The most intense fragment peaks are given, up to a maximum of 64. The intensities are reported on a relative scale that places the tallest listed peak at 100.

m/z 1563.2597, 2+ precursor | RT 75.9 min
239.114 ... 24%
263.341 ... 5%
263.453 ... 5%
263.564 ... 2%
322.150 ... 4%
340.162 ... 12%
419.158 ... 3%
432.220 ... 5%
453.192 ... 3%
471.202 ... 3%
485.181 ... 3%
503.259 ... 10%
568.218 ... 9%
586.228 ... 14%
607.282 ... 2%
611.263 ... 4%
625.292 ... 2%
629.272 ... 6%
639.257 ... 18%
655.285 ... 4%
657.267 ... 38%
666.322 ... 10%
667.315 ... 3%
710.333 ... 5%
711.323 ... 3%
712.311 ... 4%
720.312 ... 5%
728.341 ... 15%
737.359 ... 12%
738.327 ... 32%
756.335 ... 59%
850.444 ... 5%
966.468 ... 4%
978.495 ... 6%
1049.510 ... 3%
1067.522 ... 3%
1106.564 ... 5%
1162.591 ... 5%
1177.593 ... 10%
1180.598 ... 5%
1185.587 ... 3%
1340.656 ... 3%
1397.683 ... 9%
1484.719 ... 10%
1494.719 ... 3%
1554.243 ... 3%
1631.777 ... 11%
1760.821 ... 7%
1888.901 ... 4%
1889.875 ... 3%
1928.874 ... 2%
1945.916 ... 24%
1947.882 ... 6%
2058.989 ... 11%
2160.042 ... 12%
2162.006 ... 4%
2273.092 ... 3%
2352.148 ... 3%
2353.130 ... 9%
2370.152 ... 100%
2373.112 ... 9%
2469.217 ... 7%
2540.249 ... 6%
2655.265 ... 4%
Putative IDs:
1. THTMDAVPLTLGQEFSGYAQQLAYAQER (0.99)
Mods: none; Formula: C137H209N37O45S; Calculated mass: 3124.4924 Da; Explained intensity: 90%; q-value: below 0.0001; Source protein: fumarate hydratase (Fum1, Q8SXM1); Species: Drosophila melanogaster; Precursor neutral mass: 3124.505 Da; Residues whose order the peaks leave open: T1-H2, Q26-R28
Peak annotations: 432.220 = y3 +QER; 503.259 = y4 +A; 666.322 = y5 +Y; 737.359 = y6 +A; 850.444 = y7 +L; 978.495 = y8 +Q; 1106.564 = y9 +Q; 1177.593 = y10 +A; 1340.656 = y11 +Y; 1397.683 = y12 +G; 1484.719 = y13 +S; 1631.777 = y14 +F; 1760.821 = y15 +E; 1888.901 = y16 +Q; 1945.916 = y17 +G; 2058.989 = y18 +L; 2160.042 = y19 +T; 2273.092 = y20 +L; 2370.152 = y21 +P; 1185.587 = y21++; 2469.217 = y22 +V; 2540.249 = y23 +A; 2655.265 = y24 +D; 239.114 = b2 +TH; 340.162 = b3 +T; 471.202 = b4 +M; 586.228 = b5 +D; 657.267 = b6 +A; 756.335 = b7 +V; 966.468 = b9 +PL; 1067.522 = b10 +T; 1180.598 = b11 +L; 1494.719 = b14 +GQE; 1928.874 = y17-NH3; 2352.148 = y21-H2O; 2353.130 = y21-NH3; 322.150 = b3-H2O; 453.192 = b4-H2O; 568.218 = b5-H2O; 639.257 = b6-H2O; 738.327 = b7-H2O; 1049.510 = b10-H2O; 1162.591 = b11-H2O; 629.272 = a6; 728.341 = a7; 1554.243 = precursor-H2O++; 419.158 = internal TMDA; 485.181 = internal HTMD

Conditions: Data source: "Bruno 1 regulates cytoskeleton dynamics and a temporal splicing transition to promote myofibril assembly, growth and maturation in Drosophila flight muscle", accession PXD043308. The sample was taken from Drosophila melanogaster. The study examines how the CELF family RNA-binding protein Bruno 1 (Bru1) controls myofibril assembly, growth and maturation and a developmental splicing transition in Drosophila indirect flight muscle. Whole-proteome label-free mass spectrometry compared control (w1118) and bru1 mutant (bru1M2) flight muscle at 72 h after puparium formation and in 1-day adults, with 4 biological replicates per genotype, alongside mRNA-Seq. Experimental condition: material: flight muscle. The proteins underwent trypsin digestion. Which instrument and fragmentation? Q Exactive HF and HCD.